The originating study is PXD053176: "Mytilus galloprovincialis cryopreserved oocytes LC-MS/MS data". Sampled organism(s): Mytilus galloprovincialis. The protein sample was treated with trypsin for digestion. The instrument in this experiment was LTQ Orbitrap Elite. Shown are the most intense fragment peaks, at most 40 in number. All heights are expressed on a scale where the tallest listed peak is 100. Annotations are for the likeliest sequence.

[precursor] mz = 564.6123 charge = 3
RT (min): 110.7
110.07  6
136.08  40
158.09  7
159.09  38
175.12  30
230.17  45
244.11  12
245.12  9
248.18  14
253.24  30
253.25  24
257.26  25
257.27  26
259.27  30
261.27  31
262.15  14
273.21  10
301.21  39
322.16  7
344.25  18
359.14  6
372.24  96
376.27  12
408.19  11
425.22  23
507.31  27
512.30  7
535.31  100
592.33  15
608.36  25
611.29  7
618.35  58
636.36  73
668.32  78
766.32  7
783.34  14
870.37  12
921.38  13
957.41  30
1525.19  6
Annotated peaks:
m/z 136.08: immonium Y
m/z 158.09: y1-NH3+
m/z 159.09: immonium W
m/z 175.12: y1+
m/z 230.17: cleaved tag
m/z 244.11: int GW
m/z 245.12: y2-NH3+
m/z 262.15: y2+
m/z 273.21: a1+
m/z 301.21: b1+
m/z 344.25: a2+
m/z 359.14: int N(deam)GW
m/z 372.24: b2+
m/z 408.19: y3-NH3+
m/z 425.22: y3+
m/z 507.31: a3+
m/z 535.31: b3+
m/z 608.36: a4+
m/z 611.29: y4+
m/z 618.35: b4-H2O+
m/z 636.36: b4+
m/z 668.32: y5+
m/z 766.32: y6-NH3+
m/z 783.34: y6+
m/z 870.37: y7+
m/z 957.41: y8+
Suggested sequence: (tmt)-AAYTVSSN(deam)GWYSR (high, 99%)
Modified residues: a TMT 6/10/11-plex tag on the N-terminus and deamidation on N8
Calculated monoisotopic mass: 1690.8154 Da
Error: -0.2 ppm
Protein's organism: Mytilus galloprovincialis
Order not fixed by the main ion series: none